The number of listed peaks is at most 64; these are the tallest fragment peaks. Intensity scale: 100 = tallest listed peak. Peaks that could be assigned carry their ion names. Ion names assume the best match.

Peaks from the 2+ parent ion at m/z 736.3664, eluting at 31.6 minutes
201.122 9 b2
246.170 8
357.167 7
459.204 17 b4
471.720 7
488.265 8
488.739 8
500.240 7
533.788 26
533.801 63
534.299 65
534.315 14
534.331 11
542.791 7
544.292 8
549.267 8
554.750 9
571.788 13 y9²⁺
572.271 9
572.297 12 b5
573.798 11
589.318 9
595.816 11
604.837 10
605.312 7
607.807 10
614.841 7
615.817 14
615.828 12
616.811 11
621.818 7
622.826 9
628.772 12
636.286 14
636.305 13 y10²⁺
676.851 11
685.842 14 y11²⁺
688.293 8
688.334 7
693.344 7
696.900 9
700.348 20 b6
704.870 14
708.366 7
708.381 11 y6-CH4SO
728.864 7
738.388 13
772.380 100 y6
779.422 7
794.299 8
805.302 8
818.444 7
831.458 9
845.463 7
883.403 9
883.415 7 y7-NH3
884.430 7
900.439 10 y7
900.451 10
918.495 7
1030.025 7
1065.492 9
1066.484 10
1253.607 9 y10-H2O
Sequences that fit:
  TVEELQPM(+15.99)FHPK - 0.95
PTMs: oxidation on M8 | Elemental formula: C66H102N16O20S | Calculated mass: 1470.7177 Da | Error: +0.4 ppm | Protein's organism: Candidatus Lokiarchaeum | Measured neutral mass: 1470.718 Da | Order taken from the database: P7-K12

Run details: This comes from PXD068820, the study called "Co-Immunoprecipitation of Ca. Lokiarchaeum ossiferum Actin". The sample comes from Candidatus Lokiarchaeum ossiferum. Experimental condition: material: formaldehyde-crosslinked cell lysate; treatment: anti-Lokiactin antibody pull-down; extract: immunoprecipitation, on-bead digest. Protease: trypsin. Instrument = timsTOF HT.